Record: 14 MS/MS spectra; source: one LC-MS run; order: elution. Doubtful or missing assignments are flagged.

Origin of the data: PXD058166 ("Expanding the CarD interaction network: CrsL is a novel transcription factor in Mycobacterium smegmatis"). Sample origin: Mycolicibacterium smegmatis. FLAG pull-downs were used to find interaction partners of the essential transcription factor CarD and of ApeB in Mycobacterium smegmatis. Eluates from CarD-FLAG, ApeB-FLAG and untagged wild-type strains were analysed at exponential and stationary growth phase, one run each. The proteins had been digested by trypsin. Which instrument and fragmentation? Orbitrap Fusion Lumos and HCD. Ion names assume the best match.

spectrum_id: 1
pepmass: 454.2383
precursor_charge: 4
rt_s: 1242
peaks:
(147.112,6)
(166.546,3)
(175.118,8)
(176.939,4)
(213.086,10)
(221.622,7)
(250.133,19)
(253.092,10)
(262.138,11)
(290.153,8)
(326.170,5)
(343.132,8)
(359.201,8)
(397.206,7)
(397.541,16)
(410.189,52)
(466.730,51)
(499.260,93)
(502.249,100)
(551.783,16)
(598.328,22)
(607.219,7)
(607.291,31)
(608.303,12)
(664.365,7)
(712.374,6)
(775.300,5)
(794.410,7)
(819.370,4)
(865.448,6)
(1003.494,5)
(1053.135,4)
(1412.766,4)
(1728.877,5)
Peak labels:
y1 175.12
y3 359.20
y4^2+ 221.62
y5 499.26
y5^2+ 250.13
y6 598.33
y7 712.37
b5 607.29
b7 819.37
b7^2+ 410.19
b8^2+ 466.73
b9 1003.49
b9^2+ 502.25
b10^2+ 551.78
y8-NH3 794.41
y9-NH3 865.45
int. PD 213.09
int. PDI 326.17
int. PDIA 397.21
Peptide: ERPSHPDIAVNVGT(-h2o)PSR - probable
Monoisotopic mass: 1812.9231 Da
Error: +0.6 ppm
Share of listed intensity explained: 81%
Protein: Decaprenylphosphoryl-5-phosphoribose phosphatase (MSMEG_6402, A0R627)
Precursor neutral mass: 1812.924 Da

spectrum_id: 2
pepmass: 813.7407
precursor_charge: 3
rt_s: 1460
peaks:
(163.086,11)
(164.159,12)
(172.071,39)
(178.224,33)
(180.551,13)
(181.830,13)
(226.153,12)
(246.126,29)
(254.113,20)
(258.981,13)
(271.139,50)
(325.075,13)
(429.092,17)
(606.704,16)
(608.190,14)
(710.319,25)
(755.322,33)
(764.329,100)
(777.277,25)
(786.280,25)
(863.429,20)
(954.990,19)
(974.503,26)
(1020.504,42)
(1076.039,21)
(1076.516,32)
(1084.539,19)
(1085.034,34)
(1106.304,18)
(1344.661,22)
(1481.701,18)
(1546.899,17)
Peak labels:
y8 974.50
y12 1344.66
y17^2+ 954.99
y18^2+ 1020.50
y19^2+ 1084.54
b2 172.07
b3 271.14
b3-NH3 254.11
b10-H2O 1076.52
y19^2+ M+1 1085.03
Peptide: NGVQMAIDKHNAANAQC(cam)QVQLK selected as M+1 - probable
Monoisotopic mass: 2437.1954 Da
Share of listed intensity explained: 38%
Precursor neutral mass: 2438.200 Da (M+1 peak)

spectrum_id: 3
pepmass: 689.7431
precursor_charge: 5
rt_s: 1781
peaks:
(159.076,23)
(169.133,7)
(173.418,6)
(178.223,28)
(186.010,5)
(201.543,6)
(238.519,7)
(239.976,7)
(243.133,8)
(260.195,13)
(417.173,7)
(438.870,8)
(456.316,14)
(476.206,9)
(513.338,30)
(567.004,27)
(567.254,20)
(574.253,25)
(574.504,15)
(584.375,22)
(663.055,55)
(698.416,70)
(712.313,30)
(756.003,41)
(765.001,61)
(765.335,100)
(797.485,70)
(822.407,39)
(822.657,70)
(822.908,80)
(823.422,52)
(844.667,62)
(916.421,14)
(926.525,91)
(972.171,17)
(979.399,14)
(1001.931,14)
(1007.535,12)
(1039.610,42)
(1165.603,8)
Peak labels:
y2 260.20
y4 456.32
y5 513.34
y6 584.38
y7 698.42
y8 797.49
y9 926.53
y10 1039.61
b2 159.08
b10 979.40
b21^3+ 765.00
b25^3+ 916.42
b21^3+ M+1 765.34
Peptide: ASGDMAHATHPNYPERHEPGHLIEVNAGPVLK - probable
Monoisotopic mass: 3443.6793 Da
Error: -0.1 ppm
Share of listed intensity explained: 46%
Protein: Probable M18 family aminopeptidase 2 (apeB, I7FLC6)
Precursor neutral mass: 3443.679 Da

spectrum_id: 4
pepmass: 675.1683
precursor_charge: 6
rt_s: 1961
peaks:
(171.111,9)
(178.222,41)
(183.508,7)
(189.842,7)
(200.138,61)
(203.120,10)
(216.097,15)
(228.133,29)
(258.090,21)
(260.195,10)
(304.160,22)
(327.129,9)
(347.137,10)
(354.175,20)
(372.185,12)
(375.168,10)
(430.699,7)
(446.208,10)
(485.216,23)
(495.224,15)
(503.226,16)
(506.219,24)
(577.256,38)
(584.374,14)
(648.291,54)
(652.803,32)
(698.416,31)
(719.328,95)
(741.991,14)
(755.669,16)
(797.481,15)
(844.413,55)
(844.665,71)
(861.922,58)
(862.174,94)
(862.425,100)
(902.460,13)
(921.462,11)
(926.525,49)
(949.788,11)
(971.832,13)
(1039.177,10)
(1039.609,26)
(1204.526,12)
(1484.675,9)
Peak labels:
y2 260.20
y6 584.37
y7 698.42
y8 797.48
y9 926.53
y10 1039.61
b2 228.13
b4 372.19
b5 503.23
b4-H2O 354.18
b5-H2O 485.22
a2 200.14
int. AGS 216.10
int. AGSM 347.14
int. GSMV 375.17
Peptide: (cam)-VAGSMVASGDMAHATHPNYPERHEPGHLIEVNAGPVLK - unlikely
Precursor neutral mass: 4044.966 Da

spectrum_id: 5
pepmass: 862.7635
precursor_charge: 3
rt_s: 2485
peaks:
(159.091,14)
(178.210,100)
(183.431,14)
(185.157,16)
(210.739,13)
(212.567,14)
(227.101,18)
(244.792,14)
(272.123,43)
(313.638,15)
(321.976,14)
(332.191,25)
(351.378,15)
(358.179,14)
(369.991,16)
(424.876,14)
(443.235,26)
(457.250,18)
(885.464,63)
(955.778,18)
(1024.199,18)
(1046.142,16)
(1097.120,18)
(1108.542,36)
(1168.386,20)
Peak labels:
y4 332.19
y9 885.46
y9^2+ 443.24
b3 272.12
Peptide: DGVVATVSAKPLDETGC(cam)PEVIDAGGK selected as M+1 - possible
Precursor neutral mass: 2585.269 Da (M+1 peak)

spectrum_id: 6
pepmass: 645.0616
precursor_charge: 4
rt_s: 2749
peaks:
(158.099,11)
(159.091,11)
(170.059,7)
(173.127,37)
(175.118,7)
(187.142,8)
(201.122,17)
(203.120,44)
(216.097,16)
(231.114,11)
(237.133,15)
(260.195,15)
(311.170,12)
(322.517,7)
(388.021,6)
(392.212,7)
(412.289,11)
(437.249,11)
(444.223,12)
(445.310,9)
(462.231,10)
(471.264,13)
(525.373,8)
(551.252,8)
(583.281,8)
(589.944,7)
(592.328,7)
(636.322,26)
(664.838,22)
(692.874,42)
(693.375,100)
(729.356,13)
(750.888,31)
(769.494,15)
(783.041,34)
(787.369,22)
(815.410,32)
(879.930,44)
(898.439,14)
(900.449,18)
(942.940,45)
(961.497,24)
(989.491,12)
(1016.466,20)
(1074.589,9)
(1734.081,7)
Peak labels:
y1 175.12
y5 583.28
y7 787.37
y8 900.45
y11^2+ 636.32
y12^2+ 664.84
y13^2+ 729.36
y17^2+ 942.94
y18^2+ 1016.47
b2 231.11
b10-H2O^2+ 551.25
a2 203.12
int. DAKF 462.23
W immonium 159.09
Peptide: MVDAKFPDNTEGGWKLGFYASSR selected as M+1 - probable
Monoisotopic mass: 2575.2166 Da
Share of listed intensity explained: 31%
Precursor neutral mass: 2576.217 Da (M+1 peak)

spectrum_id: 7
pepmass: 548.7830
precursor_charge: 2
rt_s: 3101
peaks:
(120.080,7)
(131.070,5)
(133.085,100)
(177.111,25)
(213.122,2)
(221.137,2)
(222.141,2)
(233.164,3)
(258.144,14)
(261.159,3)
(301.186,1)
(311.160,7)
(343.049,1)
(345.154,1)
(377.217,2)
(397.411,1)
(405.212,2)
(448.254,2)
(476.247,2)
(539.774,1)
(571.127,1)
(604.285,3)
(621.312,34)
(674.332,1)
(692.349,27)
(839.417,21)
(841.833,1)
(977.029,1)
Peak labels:
y4 621.31
y4^2+ 311.16
y5 692.35
y6 839.42
b3 258.14
b4 405.21
b5 476.25
y4-NH3 604.29
a4 377.22
a5 448.25
p-H2O^2+ 539.77
int. LF-CO 233.16
int. LF 261.16
F immonium 120.08
Peptide: SGLFAPYWR - likely
Precursor neutral mass: 1095.551 Da

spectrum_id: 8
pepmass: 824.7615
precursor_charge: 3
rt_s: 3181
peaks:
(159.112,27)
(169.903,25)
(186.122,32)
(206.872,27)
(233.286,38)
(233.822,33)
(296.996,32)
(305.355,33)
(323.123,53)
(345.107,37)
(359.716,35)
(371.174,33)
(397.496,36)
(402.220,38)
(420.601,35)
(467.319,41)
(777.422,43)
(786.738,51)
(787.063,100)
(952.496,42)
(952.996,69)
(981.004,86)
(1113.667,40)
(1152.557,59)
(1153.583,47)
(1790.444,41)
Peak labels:
y6^2+ 402.22
y9 1152.56
y16^2+ 952.50
y17^2+ 981.00
y20^3+ 786.74
y16^2+ M+1 953.00
Peptide: IPNWGPINLNTVFSDQDERKK selected as M+1 - possible
Precursor neutral mass: 2471.263 Da (M+1 peak)

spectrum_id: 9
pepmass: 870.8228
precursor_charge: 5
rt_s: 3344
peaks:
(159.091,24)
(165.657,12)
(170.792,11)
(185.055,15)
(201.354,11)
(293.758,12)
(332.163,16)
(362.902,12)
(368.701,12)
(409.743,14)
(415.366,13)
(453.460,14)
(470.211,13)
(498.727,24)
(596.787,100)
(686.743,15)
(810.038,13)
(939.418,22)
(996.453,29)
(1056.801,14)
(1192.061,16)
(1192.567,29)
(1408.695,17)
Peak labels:
y8 939.42
y8^2+ 470.21
y9 996.45
y9^2+ 498.73
y11 1192.57
y11^2+ 596.79
b2-H2O 185.06
W immonium 159.09
Peptide: DSADGGASWPLYPLKAHHTYVNIGFWSSVPVGPEEGHTNR selected as M+1 - possible
Precursor neutral mass: 4349.078 Da (M+1 peak)

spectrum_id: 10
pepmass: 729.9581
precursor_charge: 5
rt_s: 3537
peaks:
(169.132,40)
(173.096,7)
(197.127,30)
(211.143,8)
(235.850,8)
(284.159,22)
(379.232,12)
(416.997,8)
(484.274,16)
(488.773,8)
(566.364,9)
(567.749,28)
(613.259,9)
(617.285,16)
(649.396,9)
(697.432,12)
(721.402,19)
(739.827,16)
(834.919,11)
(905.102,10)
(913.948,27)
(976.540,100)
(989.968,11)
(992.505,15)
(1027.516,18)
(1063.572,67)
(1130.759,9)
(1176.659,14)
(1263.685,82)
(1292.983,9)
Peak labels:
y13^2+ 834.92
y15^2+ 913.95
y18^2+ 1027.52
b11^2+ 567.75
b12^2+ 617.29
b14^2+ 739.83
Peptide: DIHAAHGSMDVVMNIAGVSAWGTVDRLSHQQWR selected as M+1 - possible
Precursor neutral mass: 3644.754 Da (M+1 peak)

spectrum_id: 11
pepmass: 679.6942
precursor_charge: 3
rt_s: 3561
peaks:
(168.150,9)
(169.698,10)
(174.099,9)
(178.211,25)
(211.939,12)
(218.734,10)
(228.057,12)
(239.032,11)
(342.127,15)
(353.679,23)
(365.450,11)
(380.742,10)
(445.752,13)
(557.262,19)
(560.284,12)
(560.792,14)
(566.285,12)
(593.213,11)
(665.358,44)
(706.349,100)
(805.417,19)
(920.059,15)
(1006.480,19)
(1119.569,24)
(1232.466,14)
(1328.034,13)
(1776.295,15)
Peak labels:
y6 706.35
y6^2+ 353.68
y7 805.42
b5 566.29
b6 665.36
b9 1006.48
b10 1119.57
b10^2+ 560.28
int. PED 342.13
Peptide: SIHDLVPEDILVPEGFTR - probable
Monoisotopic mass: 2036.0579 Da
Error: +1.4 ppm
Share of listed intensity explained: 54%
Precursor neutral mass: 2036.061 Da

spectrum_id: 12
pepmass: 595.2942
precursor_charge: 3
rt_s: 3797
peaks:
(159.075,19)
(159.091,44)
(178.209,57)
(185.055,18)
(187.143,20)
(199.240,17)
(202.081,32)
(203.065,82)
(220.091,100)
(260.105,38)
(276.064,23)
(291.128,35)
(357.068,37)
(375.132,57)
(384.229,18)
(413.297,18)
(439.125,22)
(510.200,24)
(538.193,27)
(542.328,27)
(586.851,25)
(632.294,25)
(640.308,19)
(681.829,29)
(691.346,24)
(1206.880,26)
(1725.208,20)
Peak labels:
y2 220.09
y3 291.13
b2 260.11
b3 375.13
b4 538.19
b10^2+ 640.31
y2-H2O 202.08
y2-NH3 203.07
b11-H2O^2+ 681.83
a4 510.20
int. AS 159.08
int. C(cam)N(deam) 276.06
int. C(cam)N(deam)Y 439.13
W immonium 159.09
Peptide: VC(cam)N(deam)YVSWIKQTIASN - probable
Monoisotopic mass: 1782.8611 Da
Error: -0.2 ppm
Share of listed intensity explained: 62%
Protein: Serine protease 1 (PRSS1, P00760)
Precursor neutral mass: 1782.861 Da

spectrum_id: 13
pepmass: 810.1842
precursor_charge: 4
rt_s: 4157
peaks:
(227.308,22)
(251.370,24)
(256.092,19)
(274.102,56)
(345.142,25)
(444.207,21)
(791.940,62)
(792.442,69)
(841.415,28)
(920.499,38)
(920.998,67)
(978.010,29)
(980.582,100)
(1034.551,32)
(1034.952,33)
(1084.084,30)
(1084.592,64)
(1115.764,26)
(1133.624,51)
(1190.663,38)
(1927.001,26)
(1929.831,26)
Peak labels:
y9 980.58
y14^2+ 791.94
y16^2+ 920.50
y17^2+ 978.01
y18^2+ 1034.55
y19^2+ 1084.08
y20^2+ 1133.62
b3 274.10
b4 345.14
b3-H2O 256.09
y14^2+ M+1 792.44
y16^2+ M+1 921.00
y19^2+ M+1 1084.59
Peptide: ASDAASLDGALVVLDWAPHRPN(deam)GPLPNLLTR - probable
Monoisotopic mass: 3236.6942 Da
Error: +4.2 ppm
Share of listed intensity explained: 73%
Precursor neutral mass: 3236.708 Da

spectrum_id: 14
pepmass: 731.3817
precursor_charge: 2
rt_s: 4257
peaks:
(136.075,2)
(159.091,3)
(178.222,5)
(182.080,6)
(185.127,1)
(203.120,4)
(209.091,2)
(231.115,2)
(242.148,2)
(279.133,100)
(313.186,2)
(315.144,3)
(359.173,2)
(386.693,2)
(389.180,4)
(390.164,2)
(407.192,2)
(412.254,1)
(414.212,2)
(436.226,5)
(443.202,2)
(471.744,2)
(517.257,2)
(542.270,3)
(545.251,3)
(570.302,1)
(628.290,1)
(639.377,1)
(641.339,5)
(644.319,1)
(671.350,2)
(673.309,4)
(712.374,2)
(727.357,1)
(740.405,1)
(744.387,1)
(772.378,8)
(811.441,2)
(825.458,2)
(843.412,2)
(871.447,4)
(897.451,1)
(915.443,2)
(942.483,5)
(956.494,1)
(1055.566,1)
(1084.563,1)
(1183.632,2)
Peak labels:
y1 182.08
y2 279.13
y3 407.19
b2 231.12
b4 359.17
b5 545.25
b6 673.31
b7 772.38
b8 871.45
b9 942.48
b10 1055.57
b11 1183.63
y3-H2O 389.18
y3-NH3 390.16
a2 203.12
a5 517.26
a7 744.39
int. AL 185.13
int. LQ 242.15
int. ALQ 313.19
int. WQ 315.14
int. VALQ 412.25
int. WQV 414.21
int. AGWQ 443.20
Y immonium 136.08
W immonium 159.09
Peptide: MVAGWQVVALQPY - confident
Monoisotopic mass: 1460.7486 Da
Error: +0.2 ppm
Share of listed intensity explained: 79%
Protein: Probable M18 family aminopeptidase 2 (apeB, I7FLC6)
Precursor neutral mass: 1460.749 Da